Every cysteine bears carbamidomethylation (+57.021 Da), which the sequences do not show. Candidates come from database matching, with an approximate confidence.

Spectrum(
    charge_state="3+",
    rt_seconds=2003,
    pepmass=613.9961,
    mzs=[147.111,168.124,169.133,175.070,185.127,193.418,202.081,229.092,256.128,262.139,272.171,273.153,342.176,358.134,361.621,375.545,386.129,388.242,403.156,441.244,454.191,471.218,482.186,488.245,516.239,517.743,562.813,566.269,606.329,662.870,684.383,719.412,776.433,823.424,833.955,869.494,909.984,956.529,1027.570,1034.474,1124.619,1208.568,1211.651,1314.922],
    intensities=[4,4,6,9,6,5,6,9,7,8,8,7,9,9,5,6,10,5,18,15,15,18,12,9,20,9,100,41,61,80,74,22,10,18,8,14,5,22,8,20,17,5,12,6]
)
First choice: SSNNILSPASGKPLAMPR, 0.99
Modifications: none; Elemental formula: C78H134N24O25S; Matched intensity: 73%; Bonds covered: 11 of 17; Protein: DNA-directed RNA polymerase subunit beta' (rpoC, A0QS66); Taxon: Mycolicibacterium smegmatis
Annotated peaks:
* 175.070 = b2
* 185.127 = internal LA
* 202.081 = internal SN
* 229.092 = internal NN
* 256.128 = internal SPA
* 272.171 = y2
* 273.153 = internal SGK
* 342.176 = internal NNI
* 386.129 = b4-NH3
* 403.156 = b4
* 441.244 = internal PASGK
* 488.245 = a5
* 516.239 = b5
* 562.813 = y11 2+
* 606.329 = y12 2+
* 662.870 = y13 2+
* 684.383 = y6
* 719.412 = y14 2+
* 776.433 = y15 2+
* 869.494 = y8
* 956.529 = y9
* 1027.570 = y10
* 1124.619 = y11
* 1211.651 = y12

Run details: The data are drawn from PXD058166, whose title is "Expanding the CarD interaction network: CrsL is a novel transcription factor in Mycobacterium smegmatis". The specimen is from Mycolicibacterium smegmatis. Experimental condition: material: cells; genotype: CarD-FLAG; treatment: anhydrotetracycline induction; dose: 1 ng/mL anhydrotetracycline; time: stationary phase (24 h); medium: Middlebrook 7H9 with 0.2% glycerol and 0.05% Tween 80; extract: anti-FLAG immunoprecipitation eluate. The proteins underwent trypsin digestion. These are HCD spectra acquired on Orbitrap Fusion Lumos.